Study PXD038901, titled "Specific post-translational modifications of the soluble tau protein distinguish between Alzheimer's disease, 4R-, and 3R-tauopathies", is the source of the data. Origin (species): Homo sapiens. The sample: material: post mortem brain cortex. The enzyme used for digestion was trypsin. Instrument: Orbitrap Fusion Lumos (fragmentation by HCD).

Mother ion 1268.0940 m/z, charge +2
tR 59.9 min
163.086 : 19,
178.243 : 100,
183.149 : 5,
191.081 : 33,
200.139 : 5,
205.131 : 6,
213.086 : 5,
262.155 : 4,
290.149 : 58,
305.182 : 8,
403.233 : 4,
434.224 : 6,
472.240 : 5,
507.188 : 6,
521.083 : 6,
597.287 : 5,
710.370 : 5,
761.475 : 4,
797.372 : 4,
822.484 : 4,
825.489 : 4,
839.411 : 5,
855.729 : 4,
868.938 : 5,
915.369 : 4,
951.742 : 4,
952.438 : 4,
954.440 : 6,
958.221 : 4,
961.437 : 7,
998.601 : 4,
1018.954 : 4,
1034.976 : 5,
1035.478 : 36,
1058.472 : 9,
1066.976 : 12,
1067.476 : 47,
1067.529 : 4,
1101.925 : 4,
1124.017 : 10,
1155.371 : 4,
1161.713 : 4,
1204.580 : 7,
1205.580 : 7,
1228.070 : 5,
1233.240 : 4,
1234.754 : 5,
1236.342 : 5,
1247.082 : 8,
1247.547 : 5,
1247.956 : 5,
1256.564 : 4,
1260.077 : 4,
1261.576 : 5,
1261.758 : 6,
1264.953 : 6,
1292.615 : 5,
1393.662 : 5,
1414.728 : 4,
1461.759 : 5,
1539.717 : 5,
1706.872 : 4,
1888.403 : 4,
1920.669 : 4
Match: (carb)-FVIPDFM(ox)SFTSHIDELYESAK (0.75) or (carb)-FVIP(ox)DFMSFTSHIDELYESAK (0.10)
Taxon: Homo sapiens
Explained peaks for the leading candidate: {"290.149": "b2", "191.081": "b1", "163.086": "a1", "1066.976": "y18 2+", "305.182": "y3", "1205.580": "y10 M+1", "1204.580": "y10", "507.188": "int. PDFM(ox)", "954.440": "y8", "434.224": "y4", "839.411": "y7", "710.370": "y6", "1034.976": "y18-CH4SO 2+", "1539.717": "y13", "200.139": "y2-H2O", "597.287": "y5", "262.155": "a2", "403.233": "b3", "1067.529": "y9"}